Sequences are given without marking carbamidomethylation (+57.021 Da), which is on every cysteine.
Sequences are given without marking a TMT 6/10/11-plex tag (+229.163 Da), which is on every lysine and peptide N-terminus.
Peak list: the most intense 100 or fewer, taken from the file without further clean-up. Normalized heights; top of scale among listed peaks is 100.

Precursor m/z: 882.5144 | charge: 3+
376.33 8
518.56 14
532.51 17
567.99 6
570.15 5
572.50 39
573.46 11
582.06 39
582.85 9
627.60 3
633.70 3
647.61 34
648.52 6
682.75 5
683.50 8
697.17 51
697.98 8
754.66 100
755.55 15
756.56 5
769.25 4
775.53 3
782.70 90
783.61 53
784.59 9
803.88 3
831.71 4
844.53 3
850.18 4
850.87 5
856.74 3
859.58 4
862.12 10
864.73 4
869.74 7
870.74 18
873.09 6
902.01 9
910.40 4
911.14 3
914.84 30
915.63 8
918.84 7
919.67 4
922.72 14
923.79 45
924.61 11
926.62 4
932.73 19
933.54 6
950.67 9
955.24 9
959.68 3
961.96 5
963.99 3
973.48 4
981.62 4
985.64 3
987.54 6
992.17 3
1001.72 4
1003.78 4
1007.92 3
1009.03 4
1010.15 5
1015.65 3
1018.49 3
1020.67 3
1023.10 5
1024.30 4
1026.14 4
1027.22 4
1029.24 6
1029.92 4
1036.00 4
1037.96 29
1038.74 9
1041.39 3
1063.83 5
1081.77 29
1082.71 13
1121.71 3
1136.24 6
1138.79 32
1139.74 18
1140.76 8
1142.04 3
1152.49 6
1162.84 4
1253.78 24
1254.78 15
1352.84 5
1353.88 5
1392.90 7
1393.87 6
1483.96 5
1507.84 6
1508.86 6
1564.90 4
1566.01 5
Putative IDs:
#1 LLHYLGHVMVN[Deamidated]GPTTPIPVK (prob. 98%)
PTMs: deamidation on N11; Calculated monoisotopic mass: 2644.5180 Da; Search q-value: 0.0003; Species: Homo sapiens; Residues whose order the peaks leave open: L1-H3, Y4-L5, P16-I17, P18-V19
Annotation: {"376.33": "y1", "532.51": "b7²⁺", "572.50": "y3", "573.46": "y3 iso1", "582.06": "b8²⁺", "627.60": "y10²⁺", "647.61": "b9²⁺", "697.17": "b10²⁺", "754.66": "b11²⁺", "782.70": "y5", "783.61": "y5 iso1", "831.71": "b13²⁺", "869.74": "b5", "923.79": "b15-H2O²⁺", "926.62": "b6", "932.73": "b15²⁺", "1027.22": "y17²⁺", "1037.96": "b17²⁺", "1081.77": "y8", "1082.71": "y8 iso1", "1121.71": "y9-NH3", "1138.79": "y9", "1139.74": "y9 iso1", "1162.84": "b8", "1253.78": "y10", "1254.78": "y10 iso1", "1352.84": "y11", "1353.88": "y11 iso1", "1392.90": "b10", "1393.87": "b10 iso1", "1483.96": "y12", "1507.84": "b11", "1508.86": "b11 iso1", "1564.90": "b12"}

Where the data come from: Sampled organism(s): Homo sapiens. Digested with trypsin. Setup: Orbitrap Fusion, CID. Fragment tolerance: 0.5 m/z.